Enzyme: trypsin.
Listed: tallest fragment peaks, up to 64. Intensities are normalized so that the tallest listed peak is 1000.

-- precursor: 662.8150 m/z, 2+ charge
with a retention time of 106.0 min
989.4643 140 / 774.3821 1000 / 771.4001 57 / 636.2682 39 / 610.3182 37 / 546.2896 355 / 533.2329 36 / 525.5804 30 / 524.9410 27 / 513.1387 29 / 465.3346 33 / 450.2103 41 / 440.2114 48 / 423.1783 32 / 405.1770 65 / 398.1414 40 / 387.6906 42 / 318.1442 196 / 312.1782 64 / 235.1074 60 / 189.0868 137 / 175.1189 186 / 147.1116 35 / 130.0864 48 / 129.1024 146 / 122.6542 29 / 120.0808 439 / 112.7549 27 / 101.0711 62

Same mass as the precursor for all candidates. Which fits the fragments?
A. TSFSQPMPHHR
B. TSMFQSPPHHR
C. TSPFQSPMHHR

TSFSQPMPHHR, labeled A. The number of matched b and y ions is 7 for A, 4 for B and 3 for C.

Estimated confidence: almost certain
Ion assignments: 175.1189 is y1, 312.1782 is y2, 546.2896 is y4, 774.3821 is y6, 387.6906 is y6^2, 989.4643 is y8, 189.0868 is b2, 318.1442 is b3-H2O, 405.1770 is b4-H2O, 533.2329 is b5-H2O, 235.1074 is internal-SF, 101.0711 is immonium Q, 120.0808 is immonium F